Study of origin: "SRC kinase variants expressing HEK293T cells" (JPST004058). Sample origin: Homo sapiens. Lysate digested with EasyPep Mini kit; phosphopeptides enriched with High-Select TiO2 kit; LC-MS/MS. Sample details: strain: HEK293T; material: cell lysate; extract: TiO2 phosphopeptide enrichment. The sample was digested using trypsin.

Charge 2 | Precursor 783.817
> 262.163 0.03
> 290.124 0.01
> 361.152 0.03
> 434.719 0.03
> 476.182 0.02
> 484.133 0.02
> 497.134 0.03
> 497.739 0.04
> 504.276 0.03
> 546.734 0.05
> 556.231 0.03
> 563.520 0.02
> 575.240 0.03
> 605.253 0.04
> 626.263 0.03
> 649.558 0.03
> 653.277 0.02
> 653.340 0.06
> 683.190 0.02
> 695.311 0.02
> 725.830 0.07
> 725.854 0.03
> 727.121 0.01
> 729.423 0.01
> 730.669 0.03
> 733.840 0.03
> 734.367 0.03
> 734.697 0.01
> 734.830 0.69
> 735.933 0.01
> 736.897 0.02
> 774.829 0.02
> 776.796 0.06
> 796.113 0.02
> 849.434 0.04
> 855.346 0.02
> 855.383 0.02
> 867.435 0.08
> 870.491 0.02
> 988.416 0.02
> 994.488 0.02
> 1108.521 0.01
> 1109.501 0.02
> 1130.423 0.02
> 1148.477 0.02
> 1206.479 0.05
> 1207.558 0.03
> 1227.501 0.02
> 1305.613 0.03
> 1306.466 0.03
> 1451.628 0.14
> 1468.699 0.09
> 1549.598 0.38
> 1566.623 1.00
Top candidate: C(cam)TVDGS(ph)PHELESR
Certainty: 90%
PTMs: carbamidomethylation on C1 and phosphorylation on S6
Intensity explained: 54%
Bond coverage: 5 of 12
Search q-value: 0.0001
Protein match: Striatin-4 (STRN4, Q9NRL3)
Position in protein: 337-349
Protein's organism: Homo sapiens
Precursor neutral mass: 1565.619 Da
Fragment ions:
parent 1566.623
parent-H3PO4^2 734.830
y7 867.435
y10 1206.479
y7-H2O 849.434
b3 361.152
y11-H3PO4 1207.558
y4 504.276
y11^2 653.277
b4 476.182